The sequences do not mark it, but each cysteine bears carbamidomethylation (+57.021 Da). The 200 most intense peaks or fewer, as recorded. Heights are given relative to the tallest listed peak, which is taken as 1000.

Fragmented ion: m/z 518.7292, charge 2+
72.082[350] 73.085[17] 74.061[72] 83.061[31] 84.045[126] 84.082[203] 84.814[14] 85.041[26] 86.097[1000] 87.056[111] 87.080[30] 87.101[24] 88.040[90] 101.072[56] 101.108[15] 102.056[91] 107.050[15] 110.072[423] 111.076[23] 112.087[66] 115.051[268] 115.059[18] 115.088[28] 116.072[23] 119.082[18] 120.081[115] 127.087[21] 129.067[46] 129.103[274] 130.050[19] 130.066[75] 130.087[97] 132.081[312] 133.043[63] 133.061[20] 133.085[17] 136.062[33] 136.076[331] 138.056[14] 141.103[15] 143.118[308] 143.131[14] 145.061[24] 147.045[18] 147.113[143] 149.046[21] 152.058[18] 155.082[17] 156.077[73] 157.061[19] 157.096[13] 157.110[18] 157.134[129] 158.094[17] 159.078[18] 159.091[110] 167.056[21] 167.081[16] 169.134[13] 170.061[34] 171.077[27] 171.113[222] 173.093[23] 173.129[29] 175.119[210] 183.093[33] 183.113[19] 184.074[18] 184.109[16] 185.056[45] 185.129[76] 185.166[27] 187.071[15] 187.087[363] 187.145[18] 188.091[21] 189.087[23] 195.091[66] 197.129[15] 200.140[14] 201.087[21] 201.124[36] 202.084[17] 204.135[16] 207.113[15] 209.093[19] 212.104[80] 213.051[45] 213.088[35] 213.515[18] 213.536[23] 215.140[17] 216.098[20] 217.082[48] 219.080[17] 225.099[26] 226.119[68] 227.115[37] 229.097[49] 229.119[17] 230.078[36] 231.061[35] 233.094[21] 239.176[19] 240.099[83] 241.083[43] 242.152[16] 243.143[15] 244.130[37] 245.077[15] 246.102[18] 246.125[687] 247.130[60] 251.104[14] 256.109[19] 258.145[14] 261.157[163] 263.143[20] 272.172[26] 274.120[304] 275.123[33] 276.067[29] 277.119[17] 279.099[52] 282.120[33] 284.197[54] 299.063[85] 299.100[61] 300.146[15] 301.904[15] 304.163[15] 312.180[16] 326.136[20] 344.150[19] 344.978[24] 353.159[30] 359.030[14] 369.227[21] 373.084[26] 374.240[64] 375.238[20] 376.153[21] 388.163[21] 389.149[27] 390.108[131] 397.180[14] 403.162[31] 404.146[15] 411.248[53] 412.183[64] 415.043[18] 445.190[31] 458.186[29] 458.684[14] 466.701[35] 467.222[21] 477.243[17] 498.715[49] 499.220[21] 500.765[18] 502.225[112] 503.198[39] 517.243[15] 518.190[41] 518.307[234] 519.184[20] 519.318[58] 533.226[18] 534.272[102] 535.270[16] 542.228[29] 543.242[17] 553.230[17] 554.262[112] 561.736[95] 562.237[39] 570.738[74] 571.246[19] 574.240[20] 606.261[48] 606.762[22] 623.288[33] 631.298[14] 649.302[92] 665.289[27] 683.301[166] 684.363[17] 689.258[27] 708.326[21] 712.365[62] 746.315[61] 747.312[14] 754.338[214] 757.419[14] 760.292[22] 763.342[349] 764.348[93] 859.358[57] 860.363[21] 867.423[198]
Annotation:
mz,ion
147.113,y1
261.157,y2
374.240,y3
534.272,y4
649.302,y5
763.342,y6
274.120,b2
388.163,b3
129.103,y1-H2O
130.087,y1-NH3
244.130,y2-NH3
746.315,y6-NH3
466.701,y7-NH3^2
256.109,b2-H2O
246.125,a2
389.149,int DCL
390.108,int NDC
84.082,imm. K-NH3
86.097,imm. L/I
87.056,imm. N
88.040,imm. D
101.108,imm. K
133.043,imm. C(cam)
159.091,imm. W
87.101,imm. L/I iso1
247.130,a2 iso1
275.123,b2 iso1
535.270,y4 iso1
747.312,y6-NH3 iso1
764.348,y6 iso1
Best candidate: SWNDCLNK - 99%
Molecular formula: C43H65N13O15S; Monoisotopic mass: 1035.4444 Da; Mass error: -0.5 ppm; Cleavages seen: 6 of 7; Protein: FACT complex subunit SPT16 (SUPT16H, Q9Y5B9); Residues: 149-156; Taxon: Homo sapiens; Precursor neutral mass: 1035.444 Da

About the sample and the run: Origin (species): Homo sapiens. Sample details: time: 1 h; method: label-free. Proteolysis was carried out with trypsin. Fragmentation by HCD.